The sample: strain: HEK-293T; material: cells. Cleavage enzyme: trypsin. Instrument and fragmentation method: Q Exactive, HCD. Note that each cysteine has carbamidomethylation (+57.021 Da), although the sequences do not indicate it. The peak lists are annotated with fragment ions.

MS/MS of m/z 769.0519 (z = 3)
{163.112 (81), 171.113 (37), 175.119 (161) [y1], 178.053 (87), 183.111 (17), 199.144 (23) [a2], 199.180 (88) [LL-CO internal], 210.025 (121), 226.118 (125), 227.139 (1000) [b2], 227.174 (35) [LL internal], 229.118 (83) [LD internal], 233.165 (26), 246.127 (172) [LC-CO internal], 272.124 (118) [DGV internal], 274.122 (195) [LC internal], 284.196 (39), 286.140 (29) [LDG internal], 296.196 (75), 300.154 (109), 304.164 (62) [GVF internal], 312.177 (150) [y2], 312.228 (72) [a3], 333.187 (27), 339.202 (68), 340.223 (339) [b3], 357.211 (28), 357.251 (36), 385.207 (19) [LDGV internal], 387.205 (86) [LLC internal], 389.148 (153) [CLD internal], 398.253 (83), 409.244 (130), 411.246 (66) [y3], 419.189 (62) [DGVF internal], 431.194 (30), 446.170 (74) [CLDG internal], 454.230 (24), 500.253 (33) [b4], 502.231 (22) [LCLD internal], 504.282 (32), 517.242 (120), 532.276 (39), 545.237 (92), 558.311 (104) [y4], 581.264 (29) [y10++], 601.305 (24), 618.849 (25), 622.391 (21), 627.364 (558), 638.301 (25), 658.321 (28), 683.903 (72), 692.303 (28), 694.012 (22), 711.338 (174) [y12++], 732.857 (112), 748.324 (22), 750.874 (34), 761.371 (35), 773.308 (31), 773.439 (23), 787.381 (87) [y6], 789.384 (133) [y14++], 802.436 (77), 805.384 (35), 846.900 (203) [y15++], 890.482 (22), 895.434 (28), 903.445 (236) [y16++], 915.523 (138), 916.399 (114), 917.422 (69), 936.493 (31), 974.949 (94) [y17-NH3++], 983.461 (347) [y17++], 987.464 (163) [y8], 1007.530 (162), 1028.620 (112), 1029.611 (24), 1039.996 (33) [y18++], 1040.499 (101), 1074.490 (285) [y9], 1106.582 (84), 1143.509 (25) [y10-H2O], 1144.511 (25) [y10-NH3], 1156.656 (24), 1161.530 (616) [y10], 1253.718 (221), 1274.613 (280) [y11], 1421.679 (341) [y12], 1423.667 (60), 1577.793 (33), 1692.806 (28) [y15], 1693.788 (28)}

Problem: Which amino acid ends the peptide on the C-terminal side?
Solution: Residue: arginine (R).

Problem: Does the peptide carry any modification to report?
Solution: Yes, namely acetylation on the N-terminus.

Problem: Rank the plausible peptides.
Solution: (ac)-ALLCLDGVFLSSAENDFVHR (90%)

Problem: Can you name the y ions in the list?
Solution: y1, y2, y3, y4, y6, y8, y9, y10, y11, y12, y14, y15, y16, y17 and y18.

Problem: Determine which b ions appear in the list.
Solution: b2, b3 and b4.

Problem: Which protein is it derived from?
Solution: R3H and coiled-coil domain-containing protein 1 (R3HCC1, Q9Y3T6), residues 2 to 21.